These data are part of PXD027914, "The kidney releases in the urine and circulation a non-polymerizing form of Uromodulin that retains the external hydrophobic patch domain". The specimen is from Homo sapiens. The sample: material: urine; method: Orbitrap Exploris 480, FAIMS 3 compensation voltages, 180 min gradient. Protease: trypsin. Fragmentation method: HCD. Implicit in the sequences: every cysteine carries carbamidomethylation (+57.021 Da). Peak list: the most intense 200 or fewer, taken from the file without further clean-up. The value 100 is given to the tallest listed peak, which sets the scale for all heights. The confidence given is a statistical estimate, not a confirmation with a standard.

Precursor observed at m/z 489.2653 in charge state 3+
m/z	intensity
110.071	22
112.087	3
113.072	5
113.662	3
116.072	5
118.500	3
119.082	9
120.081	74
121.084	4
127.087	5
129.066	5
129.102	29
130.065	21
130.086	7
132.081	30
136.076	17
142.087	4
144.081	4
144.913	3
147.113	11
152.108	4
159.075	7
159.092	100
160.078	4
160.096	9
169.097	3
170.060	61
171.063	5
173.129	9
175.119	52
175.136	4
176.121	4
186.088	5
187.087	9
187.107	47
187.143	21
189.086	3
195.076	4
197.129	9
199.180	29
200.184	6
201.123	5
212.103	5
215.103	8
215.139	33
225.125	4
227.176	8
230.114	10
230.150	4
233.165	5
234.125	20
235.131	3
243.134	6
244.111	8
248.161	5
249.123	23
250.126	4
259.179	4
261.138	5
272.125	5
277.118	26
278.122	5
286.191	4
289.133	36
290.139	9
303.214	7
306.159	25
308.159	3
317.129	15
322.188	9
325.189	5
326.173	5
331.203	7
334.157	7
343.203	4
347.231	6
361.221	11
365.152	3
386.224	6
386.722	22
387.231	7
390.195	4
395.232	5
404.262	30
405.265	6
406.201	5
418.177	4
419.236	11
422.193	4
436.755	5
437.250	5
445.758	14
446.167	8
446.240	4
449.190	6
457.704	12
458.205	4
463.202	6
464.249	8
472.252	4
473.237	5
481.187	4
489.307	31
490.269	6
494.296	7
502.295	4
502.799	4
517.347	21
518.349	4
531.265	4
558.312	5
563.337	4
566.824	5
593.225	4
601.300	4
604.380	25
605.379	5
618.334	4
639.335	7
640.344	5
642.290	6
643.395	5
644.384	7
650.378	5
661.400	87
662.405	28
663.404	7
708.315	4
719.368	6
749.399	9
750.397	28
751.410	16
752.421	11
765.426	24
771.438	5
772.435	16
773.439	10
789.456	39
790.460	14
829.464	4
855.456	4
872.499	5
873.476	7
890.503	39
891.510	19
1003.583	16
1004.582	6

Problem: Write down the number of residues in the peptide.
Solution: The peptide is 12 residues long.

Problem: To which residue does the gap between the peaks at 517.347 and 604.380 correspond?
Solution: For a gap of 87.033, the match is serine (S), with residue mass 87.032.

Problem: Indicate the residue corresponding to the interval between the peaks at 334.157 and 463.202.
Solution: The gap equals 129.045 and corresponds to glutamate (E), which has a residue mass of 129.043.

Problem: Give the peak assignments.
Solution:
175.119 → y1 +R
303.214 → y2 +K
152.108 → y2(2+)
404.262 → y3 +T
517.347 → y4 +I
259.179 → y4(2+)
604.380 → y5 +S
661.400 → y6 +G
331.203 → y6(2+)
789.456 → y7 +Q
395.232 → y7(2+)
890.503 → y8 +T
445.758 → y8(2+)
1003.583 → y9 +L
502.295 → y9(2+)
566.824 → y10(2+) +E
334.157 → b2 +WF
463.202 → b3 +E
286.191 → y2-NH3
387.231 → y3-NH3
643.395 → y6-H2O
644.384 → y6-NH3
771.438 → y7-H2O
772.435 → y7-NH3
386.224 → y7-H2O(2+)
386.722 → y7-NH3(2+)
872.499 → y8-H2O
873.476 → y8-NH3
436.755 → y8-H2O(2+)
437.250 → y8-NH3(2+)
558.312 → y10-NH3(2+)
306.159 → a2
173.129 → int(SI-CO)
186.088 → int(QG)
187.143 → int(LT-CO)
197.129 → int(LT-H2O)
201.123 → int(SI)
212.103 → int(TQ-H2O)
215.139 → int(LT)
225.125 → int(EL-H2O)
230.114 → int(TQ)
230.150 → int(TK)
243.134 → int(EL)
249.123 → int(FE-CO)
277.118 → int(FE)
112.087 → imm. R-NH3
120.081 → imm. F
159.092 → imm. W
121.084 → imm. F M+1
160.096 → imm. W M+1
176.121 → y1 M+1
250.126 → int(FE-CO) M+1
278.122 → int(FE) M+1
405.265 → y3 M+1
502.799 → y9(2+) M+1
518.349 → y4 M+1
605.379 → y5 M+1
662.405 → y6 M+1
663.404 → y6 M+2
773.439 → y7-NH3 M+1
790.460 → y7 M+1
891.510 → y8 M+1
1004.582 → y9 M+1

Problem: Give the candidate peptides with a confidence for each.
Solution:
#1 WFELTQGSITKR (0.99)

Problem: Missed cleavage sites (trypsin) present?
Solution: The number of missed sites is 1: after K11.